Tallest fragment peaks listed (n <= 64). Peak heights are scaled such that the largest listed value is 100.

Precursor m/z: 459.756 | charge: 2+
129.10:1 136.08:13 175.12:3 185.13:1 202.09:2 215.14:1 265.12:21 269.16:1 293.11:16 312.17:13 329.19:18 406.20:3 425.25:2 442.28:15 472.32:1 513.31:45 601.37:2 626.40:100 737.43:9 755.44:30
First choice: YELALPGR [99%]
Modified residues: none
Calculated monoisotopic mass: 917.4971 Da
Bonds covered: 6 of 7
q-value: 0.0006
Order not fixed by the main ion series: P6-G7
Explained peaks:
ion	m/z
immonium Y	136.08
y1	175.12
int LA	185.13
a2	265.12
b2	293.11
y3-NH3	312.17
y3	329.19
b3	406.20
y4-NH3	425.25
y4	442.28
y5	513.31
y6	626.40
y7-H2O	737.43
y7	755.44

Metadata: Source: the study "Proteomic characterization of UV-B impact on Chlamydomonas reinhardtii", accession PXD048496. The specimen is from Chlamydomonas reinhardtii. Protease used: trypsin. Acquisition was done on Q Exactive HF.